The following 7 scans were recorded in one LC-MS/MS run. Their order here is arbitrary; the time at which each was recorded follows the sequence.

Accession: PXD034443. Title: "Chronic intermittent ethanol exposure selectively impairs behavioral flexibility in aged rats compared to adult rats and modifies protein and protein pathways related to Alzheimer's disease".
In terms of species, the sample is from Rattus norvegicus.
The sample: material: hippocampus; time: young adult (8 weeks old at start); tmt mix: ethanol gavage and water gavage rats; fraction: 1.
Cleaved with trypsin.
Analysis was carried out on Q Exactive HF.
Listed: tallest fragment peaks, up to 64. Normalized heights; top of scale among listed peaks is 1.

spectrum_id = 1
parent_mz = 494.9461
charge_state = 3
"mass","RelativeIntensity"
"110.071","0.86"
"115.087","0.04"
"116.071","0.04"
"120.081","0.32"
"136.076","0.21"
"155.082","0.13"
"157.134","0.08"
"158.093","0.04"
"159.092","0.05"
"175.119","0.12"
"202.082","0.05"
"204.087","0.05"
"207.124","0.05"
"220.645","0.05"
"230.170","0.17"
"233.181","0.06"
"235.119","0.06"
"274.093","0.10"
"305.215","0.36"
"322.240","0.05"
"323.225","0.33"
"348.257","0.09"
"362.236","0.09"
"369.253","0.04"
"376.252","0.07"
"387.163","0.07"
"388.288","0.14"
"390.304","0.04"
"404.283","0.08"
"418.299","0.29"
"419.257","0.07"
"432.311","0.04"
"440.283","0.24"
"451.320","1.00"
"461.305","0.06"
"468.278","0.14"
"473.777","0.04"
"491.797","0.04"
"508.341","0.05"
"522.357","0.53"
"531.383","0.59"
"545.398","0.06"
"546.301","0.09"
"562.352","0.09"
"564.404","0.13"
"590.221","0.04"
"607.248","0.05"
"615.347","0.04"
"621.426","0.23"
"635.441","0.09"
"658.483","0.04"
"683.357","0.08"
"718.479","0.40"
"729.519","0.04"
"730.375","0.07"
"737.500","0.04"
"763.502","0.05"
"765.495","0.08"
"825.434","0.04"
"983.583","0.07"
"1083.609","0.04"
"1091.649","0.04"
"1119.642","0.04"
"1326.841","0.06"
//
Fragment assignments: 136.08 = Y immonium; 202.08 = b2; 305.22 = cleaved tag; 387.16 = b4; 451.32 = y1; 522.36 = y2; 590.22 = b6-NH3; 607.25 = b6; 635.44 = y3; 763.50 = y5
Putative IDs:
- NSNAYGIGALAK[+304.2071] [99%]
Recorded at 65.0 min

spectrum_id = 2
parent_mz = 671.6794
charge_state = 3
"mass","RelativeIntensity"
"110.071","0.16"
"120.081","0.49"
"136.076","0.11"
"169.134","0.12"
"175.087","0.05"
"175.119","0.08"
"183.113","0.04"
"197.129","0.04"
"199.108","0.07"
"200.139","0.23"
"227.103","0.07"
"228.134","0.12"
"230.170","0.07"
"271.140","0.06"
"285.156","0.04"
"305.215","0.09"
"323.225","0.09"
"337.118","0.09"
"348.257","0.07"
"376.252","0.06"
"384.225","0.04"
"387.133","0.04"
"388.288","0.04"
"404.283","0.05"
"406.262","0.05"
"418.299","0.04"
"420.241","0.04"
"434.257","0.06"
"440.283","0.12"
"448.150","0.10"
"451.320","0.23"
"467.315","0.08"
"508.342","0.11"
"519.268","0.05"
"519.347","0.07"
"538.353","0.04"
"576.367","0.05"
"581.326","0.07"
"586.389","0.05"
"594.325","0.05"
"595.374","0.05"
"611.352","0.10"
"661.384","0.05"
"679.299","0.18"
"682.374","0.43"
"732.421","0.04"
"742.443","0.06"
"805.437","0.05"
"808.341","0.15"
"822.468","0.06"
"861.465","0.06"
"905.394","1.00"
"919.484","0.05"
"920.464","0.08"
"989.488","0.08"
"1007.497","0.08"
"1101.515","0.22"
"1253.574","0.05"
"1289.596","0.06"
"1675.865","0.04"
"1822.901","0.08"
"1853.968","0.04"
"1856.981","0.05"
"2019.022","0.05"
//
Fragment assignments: 175.12 = y1; 200.14 = a2; 228.13 = b2; 271.14 = internal GVN; 285.16 = b3; 384.23 = b4; 387.13 = internal PEC[+57.0215]; 519.27 = y4; 594.33 = b6-NH3; 611.35 = b6; 679.30 = y5; 808.34 = y6; 905.39 = y7; 1101.52 = y9; 1289.60 = y11
Putative IDs:
- NIGVNLLSTPVPEC[+57.0215]WASR [99%]
Recorded at 95.9 min

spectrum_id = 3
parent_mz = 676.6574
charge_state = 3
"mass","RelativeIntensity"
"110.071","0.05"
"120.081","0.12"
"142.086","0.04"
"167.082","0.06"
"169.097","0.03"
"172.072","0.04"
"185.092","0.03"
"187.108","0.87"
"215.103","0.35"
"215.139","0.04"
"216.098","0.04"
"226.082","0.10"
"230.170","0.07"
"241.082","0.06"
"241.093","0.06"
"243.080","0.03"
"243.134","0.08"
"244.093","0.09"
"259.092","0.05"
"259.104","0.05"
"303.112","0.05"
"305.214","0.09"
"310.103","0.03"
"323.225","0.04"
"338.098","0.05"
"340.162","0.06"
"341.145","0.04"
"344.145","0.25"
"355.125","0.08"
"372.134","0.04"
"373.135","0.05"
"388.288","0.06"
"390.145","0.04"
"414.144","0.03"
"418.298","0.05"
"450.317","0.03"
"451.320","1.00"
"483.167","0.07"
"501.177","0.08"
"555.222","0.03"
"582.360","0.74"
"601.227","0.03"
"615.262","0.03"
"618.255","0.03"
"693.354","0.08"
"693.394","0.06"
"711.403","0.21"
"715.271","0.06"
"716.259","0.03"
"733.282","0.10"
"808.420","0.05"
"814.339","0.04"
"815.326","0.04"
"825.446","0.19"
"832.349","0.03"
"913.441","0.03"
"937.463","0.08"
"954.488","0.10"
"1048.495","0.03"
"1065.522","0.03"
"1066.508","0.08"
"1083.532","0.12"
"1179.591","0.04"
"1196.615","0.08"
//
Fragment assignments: 172.07 = internal GN; 187.11 = a2; 215.10 = b2; 215.14 = internal IE-CO; 216.10 = internal EN-CO; 226.08 = internal EN-H2O; 241.08 = internal EE-H2O; 241.09 = internal GNS-H2O; 243.13 = internal IE; 244.09 = internal EN; 259.09 = internal EE; 259.10 = internal GNS; 303.11 = internal MGN; 305.21 = cleaved tag; 344.15 = b3; 355.13 = internal EEN-H2O; 373.14 = internal EEN; 390.15 = internal MGNS; 451.32 = y1; 582.36 = y2; 693.39 = y3-H2O; 711.40 = y3; 715.27 = b7-H2O; 716.26 = b7-NH3; 733.28 = b7; 808.42 = y4-NH3; 814.34 = b8-H2O; 815.33 = b8-NH3; 825.45 = y4; 832.35 = b8; 937.46 = y5-NH3; 954.49 = y5; 1065.52 = y6-H2O; 1066.51 = y6-NH3; 1083.53 = y6; 1179.59 = y7-NH3; 1196.62 = y7
Putative IDs:
- DVEMGNSVIEENEMK[+304.2071] [99%]
Recorded at 72.9 min

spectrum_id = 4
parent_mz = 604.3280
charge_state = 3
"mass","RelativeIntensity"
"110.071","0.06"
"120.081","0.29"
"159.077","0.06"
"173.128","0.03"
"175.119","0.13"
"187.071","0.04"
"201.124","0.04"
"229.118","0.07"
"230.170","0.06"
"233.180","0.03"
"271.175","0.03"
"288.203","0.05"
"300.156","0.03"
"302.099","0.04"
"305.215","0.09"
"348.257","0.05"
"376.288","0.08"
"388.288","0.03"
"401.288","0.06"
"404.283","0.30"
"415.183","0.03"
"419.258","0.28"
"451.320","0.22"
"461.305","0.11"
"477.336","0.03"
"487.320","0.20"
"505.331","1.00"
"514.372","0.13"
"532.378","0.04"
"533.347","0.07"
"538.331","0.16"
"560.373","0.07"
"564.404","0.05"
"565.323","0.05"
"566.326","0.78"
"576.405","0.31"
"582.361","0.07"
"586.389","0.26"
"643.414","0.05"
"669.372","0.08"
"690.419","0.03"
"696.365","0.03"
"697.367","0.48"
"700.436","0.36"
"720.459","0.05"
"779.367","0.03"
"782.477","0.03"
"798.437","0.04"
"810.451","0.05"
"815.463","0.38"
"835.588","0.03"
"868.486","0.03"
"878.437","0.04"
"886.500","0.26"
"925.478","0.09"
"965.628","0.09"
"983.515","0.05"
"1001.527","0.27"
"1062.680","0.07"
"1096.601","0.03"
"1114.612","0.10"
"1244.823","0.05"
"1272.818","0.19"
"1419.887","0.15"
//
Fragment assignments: 120.08 = F immonium; 159.08 = internal DA-CO; 175.12 = y1; 187.07 = internal DA; 201.12 = internal LD-CO; 229.12 = internal LD; 271.18 = y2-NH3; 288.20 = y2; 300.16 = internal LDA; 302.10 = internal DAN[+0.9840]; 305.22 = cleaved tag; 401.29 = y3; 415.18 = internal LDAN[+0.9840]; 419.26 = b1; 514.37 = y4; 538.33 = a2; 566.33 = b2; 643.41 = y5; 669.37 = a3; 697.37 = b3; 700.44 = y6; 798.44 = y7-NH3; 810.45 = b4; 815.46 = y7; 868.49 = y8-H2O; 886.50 = y8; 925.48 = b5; 983.52 = y9-H2O; 1001.53 = y9; 1096.60 = y10-H2O; 1114.61 = y10
Putative IDs:
- [+304.2071]-NFMLDAN[+0.9840]GELLIR [99%]
Recorded at 100.0 min

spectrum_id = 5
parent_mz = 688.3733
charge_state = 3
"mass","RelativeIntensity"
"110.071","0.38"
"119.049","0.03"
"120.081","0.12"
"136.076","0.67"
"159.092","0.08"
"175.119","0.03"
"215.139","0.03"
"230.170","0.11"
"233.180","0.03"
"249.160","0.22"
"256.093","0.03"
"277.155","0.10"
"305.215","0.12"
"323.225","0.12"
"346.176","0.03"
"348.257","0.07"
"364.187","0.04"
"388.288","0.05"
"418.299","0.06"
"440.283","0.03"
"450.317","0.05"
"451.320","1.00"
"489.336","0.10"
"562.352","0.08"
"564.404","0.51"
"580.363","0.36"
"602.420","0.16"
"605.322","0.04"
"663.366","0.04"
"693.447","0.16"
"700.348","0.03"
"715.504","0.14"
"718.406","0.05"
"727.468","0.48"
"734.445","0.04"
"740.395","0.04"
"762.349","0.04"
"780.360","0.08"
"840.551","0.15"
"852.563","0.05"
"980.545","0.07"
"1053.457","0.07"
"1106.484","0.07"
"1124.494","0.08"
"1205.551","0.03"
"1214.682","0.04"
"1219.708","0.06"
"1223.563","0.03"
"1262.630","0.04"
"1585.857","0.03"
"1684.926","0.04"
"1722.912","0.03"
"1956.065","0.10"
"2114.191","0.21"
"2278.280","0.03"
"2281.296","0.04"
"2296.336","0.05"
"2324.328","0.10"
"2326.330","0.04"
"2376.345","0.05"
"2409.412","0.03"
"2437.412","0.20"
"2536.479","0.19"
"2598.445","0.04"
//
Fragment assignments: 136.08 = Y immonium; 249.16 = a2; 277.16 = b2; 305.22 = cleaved tag; 346.18 = b3-H2O; 364.19 = b3; 451.32 = y1; 564.40 = y2; 727.47 = y3; 762.35 = b7-H2O; 780.36 = b7; 840.55 = y4; 1053.46 = b10; 1106.48 = b11-H2O; 1124.49 = b11; 1205.55 = b12-H2O; 1223.56 = b12
Putative IDs:
- LYSMEGVGTDAVIYLK[+304.2071] [99%]
Recorded at 96.2 min

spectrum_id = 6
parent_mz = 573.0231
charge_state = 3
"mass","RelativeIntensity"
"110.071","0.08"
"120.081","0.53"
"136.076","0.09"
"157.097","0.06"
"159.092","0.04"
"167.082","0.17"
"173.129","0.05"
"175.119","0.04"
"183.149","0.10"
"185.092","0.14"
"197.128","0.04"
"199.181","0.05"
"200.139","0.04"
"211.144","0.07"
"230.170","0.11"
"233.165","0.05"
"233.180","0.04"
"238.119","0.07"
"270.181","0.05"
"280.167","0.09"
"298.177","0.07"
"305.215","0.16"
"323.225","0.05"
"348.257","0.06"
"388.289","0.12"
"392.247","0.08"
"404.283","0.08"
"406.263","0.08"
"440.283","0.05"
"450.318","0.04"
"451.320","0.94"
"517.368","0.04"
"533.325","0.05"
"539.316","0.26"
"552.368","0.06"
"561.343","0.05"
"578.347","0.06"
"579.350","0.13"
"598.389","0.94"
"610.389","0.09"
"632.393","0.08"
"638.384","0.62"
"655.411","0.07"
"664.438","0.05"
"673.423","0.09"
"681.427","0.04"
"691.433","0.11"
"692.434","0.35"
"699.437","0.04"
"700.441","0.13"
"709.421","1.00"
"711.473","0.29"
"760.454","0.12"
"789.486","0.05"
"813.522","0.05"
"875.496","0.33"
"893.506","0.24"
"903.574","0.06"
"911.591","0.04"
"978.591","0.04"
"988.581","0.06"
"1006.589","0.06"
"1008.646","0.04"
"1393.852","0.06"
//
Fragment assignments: 120.08 = F immonium; 157.10 = internal PS-CO; 167.08 = internal PS-H2O; 185.09 = internal PS; 280.17 = internal PSI-H2O; 298.18 = internal PSI; 305.22 = cleaved tag; 392.25 = b1; 451.32 = y1; 539.32 = b2; 598.39 = y2; 610.39 = a3; 638.38 = b3; 681.43 = a4; 709.42 = b4; 711.47 = y3; 875.50 = b6-H2O; 893.51 = b6; 911.59 = y5; 978.59 = a7; 988.58 = b7-H2O; 1006.59 = b7; 1008.65 = y6
Putative IDs:
- [+304.2071]-SFVAPSILFK[+304.2071] [99%]
Recorded at 100.0 min

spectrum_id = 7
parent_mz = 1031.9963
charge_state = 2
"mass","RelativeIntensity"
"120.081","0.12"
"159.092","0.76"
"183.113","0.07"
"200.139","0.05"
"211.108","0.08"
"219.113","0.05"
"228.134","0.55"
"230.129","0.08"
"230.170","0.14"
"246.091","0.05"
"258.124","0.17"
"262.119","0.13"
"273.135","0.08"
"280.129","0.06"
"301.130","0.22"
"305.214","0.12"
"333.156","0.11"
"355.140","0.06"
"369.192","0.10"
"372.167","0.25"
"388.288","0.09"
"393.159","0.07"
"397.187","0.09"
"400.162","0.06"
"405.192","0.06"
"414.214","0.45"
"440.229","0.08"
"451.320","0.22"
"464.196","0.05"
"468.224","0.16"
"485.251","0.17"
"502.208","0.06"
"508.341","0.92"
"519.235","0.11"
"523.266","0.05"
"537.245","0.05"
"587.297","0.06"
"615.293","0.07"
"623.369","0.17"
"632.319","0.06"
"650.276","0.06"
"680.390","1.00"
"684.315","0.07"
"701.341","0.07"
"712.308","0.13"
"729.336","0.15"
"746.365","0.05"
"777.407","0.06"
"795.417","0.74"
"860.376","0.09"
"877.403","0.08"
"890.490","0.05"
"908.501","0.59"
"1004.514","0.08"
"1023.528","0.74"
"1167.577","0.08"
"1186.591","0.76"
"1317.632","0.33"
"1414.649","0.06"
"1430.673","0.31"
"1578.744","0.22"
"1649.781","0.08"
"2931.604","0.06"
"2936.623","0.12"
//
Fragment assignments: 120.08 = F immonium; 159.09 = W immonium; 200.14 = a2; 211.11 = b2-NH3; 219.11 = internal AF; 228.13 = b2; 230.13 = internal WA-CO; 246.09 = internal NM; 258.12 = internal WA; 262.12 = internal FN; 273.14 = internal NW-CO; 301.13 = internal NW; 305.21 = cleaved tag; 333.16 = internal AFN; 372.17 = internal NWA; 393.16 = internal FNM; 397.19 = b3-NH3; 405.19 = internal WAF; 414.21 = b3; 451.32 = y1; 464.20 = internal AFNM; 468.22 = b4-NH3; 485.25 = b4; 508.34 = y2; 519.24 = internal NWAF; 615.29 = b5-NH3; 623.37 = y3; 632.32 = b5; 680.39 = y4; 729.34 = b6-NH3; 746.37 = b6; 777.41 = y5-H2O; 795.42 = y5; 860.38 = b7-NH3; 877.40 = b7; 890.49 = y6-H2O; 908.50 = y6; 1023.53 = y7; 1186.59 = y8; 1317.63 = y9; 1414.65 = y10-NH3; 1578.74 = y11; 1649.78 = y12
Putative IDs:
- LNWAFNMYDLDGDGK[+304.2071] [99%]
Recorded at 99.2 min